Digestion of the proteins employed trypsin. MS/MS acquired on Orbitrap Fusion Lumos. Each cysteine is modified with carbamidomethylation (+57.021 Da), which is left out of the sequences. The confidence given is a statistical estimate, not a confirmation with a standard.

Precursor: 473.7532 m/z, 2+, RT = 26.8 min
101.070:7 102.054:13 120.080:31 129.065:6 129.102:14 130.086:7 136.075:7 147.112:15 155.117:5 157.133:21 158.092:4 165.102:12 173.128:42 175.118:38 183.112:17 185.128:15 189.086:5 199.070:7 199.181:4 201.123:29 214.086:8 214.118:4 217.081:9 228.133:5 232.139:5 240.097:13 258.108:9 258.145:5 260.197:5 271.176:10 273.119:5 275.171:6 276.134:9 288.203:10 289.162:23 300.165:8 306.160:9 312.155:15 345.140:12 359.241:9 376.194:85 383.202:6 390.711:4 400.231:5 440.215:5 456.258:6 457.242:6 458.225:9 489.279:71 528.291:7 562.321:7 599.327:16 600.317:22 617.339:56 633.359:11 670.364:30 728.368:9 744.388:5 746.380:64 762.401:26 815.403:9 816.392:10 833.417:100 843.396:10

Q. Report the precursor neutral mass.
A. From (m/z − 1.00728) × 2 we get 945.492 Da.

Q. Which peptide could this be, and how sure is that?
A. LSEQLSGGR
Chance of being right: 99%

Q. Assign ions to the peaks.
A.
833.417,y8+
376.194,y4+
489.279,y5+
746.380,y7+
617.339,y6+
173.128,a2+
175.118,y1+
201.123,b2+
289.162,y3+
600.317,y6-NH3+
183.112,b2-H2O+
599.327,y6-H2O+
312.155,b3-H2O+
102.054,immonium E
240.097,int(EQ-H2O)
345.140,int(SEQ)
816.392,y8-NH3+
815.403,y8-H2O+
728.368,y7-H2O+
258.108,int(EQ)
217.081,int(SE)
458.225,b4+
300.165,y6-H2O++
199.070,int(SE-H2O)
101.070,immonium Q
189.086,int(SE-CO)
440.215,b4-H2O+
258.145,int(LSG)
232.139,y2+
158.092,y1-NH3+

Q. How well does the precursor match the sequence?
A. With a calculated m/z of 473.7513, the error comes to +4.1 ppm.

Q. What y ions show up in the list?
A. y1, y2, y3, y4, y5, y6, y7 and y8.

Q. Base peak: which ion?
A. The identity of the m/z 833.417 peak is y8+: the last 8 residues (SEQLSGGR), charge 1+.